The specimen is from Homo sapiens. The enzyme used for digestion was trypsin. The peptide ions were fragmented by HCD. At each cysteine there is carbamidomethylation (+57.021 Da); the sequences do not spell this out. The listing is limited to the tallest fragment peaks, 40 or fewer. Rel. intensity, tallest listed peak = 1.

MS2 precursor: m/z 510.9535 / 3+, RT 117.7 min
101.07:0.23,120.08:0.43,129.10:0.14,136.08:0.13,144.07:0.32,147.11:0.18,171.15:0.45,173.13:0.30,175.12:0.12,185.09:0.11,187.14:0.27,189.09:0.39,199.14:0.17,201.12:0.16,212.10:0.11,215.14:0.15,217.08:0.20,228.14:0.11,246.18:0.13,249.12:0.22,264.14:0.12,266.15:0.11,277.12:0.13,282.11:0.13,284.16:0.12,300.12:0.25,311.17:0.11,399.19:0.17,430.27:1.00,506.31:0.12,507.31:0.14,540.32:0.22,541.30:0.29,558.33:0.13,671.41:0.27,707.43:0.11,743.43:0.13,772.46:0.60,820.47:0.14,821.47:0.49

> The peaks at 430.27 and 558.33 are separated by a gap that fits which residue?
Here the gap is 128.06, a match for glutamine (Q) with its residue mass of 128.06.

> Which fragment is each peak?
y1+ +K at 147.11 | y2+ +V at 246.18 | y4+ +PS at 430.27 | y5+ +Q at 558.33 | y6+ +L at 671.41 | y7+ +T at 772.46 | b2+ +DT at 217.08 | y1-H2O+ at 129.10 | y5-H2O+ at 540.32 | y5-NH3+ at 541.30 | b3-H2O+ at 300.12 | b4-H2O+ at 399.19 | a2+ at 189.09 | internal TV-CO at 173.13 | internal PS at 185.09 | internal TL-CO at 187.14 | internal TV at 201.12 | internal TL at 215.14 | internal VQ at 228.14 | internal PSV-H2O at 266.15 | internal PSV at 284.16 | immonium Q at 101.07

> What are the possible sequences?
DTTVQTLTLQPSVK (confident, 99%)